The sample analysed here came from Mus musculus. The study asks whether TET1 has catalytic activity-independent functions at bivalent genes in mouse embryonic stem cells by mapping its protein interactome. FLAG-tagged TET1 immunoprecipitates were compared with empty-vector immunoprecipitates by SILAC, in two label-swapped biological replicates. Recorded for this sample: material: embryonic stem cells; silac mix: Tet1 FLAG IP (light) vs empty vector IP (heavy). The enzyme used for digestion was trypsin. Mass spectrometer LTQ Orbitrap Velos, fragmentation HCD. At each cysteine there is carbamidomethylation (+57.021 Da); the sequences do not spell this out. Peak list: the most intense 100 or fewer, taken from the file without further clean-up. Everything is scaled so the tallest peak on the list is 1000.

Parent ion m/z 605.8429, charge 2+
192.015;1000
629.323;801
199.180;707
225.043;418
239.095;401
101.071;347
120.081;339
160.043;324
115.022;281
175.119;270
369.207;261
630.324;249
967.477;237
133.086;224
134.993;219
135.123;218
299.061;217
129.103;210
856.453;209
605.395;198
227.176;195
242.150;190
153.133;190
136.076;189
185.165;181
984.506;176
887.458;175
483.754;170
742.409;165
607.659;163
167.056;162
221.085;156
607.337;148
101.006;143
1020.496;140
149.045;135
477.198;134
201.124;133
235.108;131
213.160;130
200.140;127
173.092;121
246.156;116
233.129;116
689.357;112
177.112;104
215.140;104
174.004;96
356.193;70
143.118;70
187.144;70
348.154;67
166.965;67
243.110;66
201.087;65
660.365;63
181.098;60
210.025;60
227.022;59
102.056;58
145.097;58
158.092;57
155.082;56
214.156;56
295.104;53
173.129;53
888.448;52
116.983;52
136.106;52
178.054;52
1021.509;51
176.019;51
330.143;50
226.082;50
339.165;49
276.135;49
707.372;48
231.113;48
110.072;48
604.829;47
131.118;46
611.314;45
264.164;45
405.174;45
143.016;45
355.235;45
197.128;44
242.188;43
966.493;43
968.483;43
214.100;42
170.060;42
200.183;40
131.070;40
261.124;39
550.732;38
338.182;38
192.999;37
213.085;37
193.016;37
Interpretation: LLQNLPYSEK(+6) (confidence 0.99)
Modifications: a heavy SILAC label on K10; Calculated mass: 1209.6701 Da; Precursor mass error: +1.0 ppm; Intensity explained: 35%; Species: Mus musculus; Neutral mass: 1209.671 Da
Assigned peaks:
629.323: y5
199.180: a2
101.071: imm. Q
369.207: y3
630.324: y5 isotope
967.477: y8-NH3
135.123: y1-H2O
856.453: y7
227.176: b2
153.133: y1
136.076: imm. Y
984.506: y8
483.754: y8-H2O++
742.409: y6
477.198: internal PYSE
356.193: internal LQN
348.154: internal PYS
102.056: imm. E
136.106: y1-NH3
330.143: internal PYS-H2O
611.314: y5-H2O
264.164: y2-H2O
355.235: b3
966.493: y8-H2O
968.483: y8-NH3 isotope
200.183: a2 isotope